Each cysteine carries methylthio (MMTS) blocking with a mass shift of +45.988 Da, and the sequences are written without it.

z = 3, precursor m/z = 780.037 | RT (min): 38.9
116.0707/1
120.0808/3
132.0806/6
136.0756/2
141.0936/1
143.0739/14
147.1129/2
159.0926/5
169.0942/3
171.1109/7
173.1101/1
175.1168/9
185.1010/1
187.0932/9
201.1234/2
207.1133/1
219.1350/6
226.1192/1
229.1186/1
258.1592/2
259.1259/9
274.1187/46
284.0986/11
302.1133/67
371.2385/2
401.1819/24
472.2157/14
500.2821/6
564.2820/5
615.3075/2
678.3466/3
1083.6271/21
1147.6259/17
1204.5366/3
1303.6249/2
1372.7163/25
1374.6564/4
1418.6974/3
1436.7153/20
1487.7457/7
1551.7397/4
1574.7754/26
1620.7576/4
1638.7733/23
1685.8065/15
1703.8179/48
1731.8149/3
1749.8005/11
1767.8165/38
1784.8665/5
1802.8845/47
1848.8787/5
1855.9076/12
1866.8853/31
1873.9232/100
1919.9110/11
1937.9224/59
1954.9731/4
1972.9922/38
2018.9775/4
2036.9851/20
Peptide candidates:
#1 DWVAVESDSSDALKRDELM(+15.99)R	confident, 99%
Elemental formula: C97H156N28O37S | Calculated monoisotopic mass: 2337.0907 Da | Explained intensity: 86% | Cleavages seen: 10 of 19 | Precursor neutral mass: 2337.089 Da | Residues whose order the peaks leave open: D1-W2, S9-D11, A12-D16, E17-M19
Ion assignments: 159.0926 is W immonium, 171.1109 is internal VA, 175.1168 is y1+, 201.1234 is internal VE-CO, 229.1186 is internal VE, 274.1187 is a2+, 302.1133 is b2+, 371.2385 is y3-CH4SO+, 401.1819 is b3+, 472.2157 is b4+, 500.2821 is y4-CH4SO+, 564.2820 is y4+, 615.3075 is y5-CH4SO+, 1083.6271 is y9-CH4SO+, 1147.6259 is y9+, 1372.7163 is y12-CH4SO+, 1418.6974 is y12-H2O+, 1436.7153 is y12+, 1487.7457 is y13-CH4SO+, 1551.7397 is y13+, 1574.7754 is y14-CH4SO+, 1620.7576 is y14-H2O+, 1638.7733 is y14+, 1703.8179 is y15-CH4SO+, 1749.8005 is y15-H2O+, 1767.8165 is y15+, 1802.8845 is y16-CH4SO+, 1848.8787 is y16-H2O+, 1866.8853 is y16+, 1873.9232 is y17-CH4SO+, 1919.9110 is y17-H2O+, 1937.9224 is y17+, 1972.9922 is y18-CH4SO+, 2018.9775 is y18-H2O+, 2036.9851 is y18+

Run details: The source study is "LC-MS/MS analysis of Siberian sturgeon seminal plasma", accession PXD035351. The biological material was derived from Acipenser baerii. Experimental condition: material: seminal plasma; treatment: LH-RH injection. The proteins were cleaved with trypsin. Instrument for these spectra: Orbitrap Exploris 480.